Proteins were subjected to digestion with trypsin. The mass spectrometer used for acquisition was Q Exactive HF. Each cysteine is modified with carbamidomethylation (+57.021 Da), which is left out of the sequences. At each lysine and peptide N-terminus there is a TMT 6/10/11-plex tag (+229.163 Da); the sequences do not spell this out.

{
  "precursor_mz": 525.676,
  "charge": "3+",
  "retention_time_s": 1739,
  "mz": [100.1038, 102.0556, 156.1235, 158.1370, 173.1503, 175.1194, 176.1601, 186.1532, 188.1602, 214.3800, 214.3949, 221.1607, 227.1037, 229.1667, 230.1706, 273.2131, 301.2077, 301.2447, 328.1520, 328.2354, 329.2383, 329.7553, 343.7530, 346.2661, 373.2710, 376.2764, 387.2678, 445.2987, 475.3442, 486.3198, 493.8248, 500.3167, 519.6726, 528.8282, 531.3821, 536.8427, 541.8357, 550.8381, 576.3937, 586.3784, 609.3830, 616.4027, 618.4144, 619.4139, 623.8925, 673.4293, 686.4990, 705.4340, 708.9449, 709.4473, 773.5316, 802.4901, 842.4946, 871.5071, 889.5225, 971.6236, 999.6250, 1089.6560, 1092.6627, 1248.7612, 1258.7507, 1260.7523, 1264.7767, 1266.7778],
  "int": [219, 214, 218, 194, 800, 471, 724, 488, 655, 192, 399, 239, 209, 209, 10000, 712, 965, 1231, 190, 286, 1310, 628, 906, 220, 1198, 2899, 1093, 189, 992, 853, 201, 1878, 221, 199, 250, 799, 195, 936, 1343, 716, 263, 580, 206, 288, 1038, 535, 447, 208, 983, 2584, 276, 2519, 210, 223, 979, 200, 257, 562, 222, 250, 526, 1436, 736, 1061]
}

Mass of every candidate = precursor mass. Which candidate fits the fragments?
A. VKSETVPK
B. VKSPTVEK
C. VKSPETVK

Answer: C

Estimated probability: 99%
Fragment annotation:
E immonium 102.0556
intact tag 230.1706
a1 301.2447
internal-PET 328.1520
b1 329.2383
b2^2 343.7530
y1 376.2764
b3^2 387.2678
y2 475.3442
b5^2 500.3167
parent-18^3 519.6726
b6-18^2 541.8357
b6^2 550.8381
y3 576.3937
y7^2 623.8925
b2 686.4990
y4 705.4340
b3 773.5316
y5 802.4901
y6-18 871.5071
y6 889.5225
b5 999.6250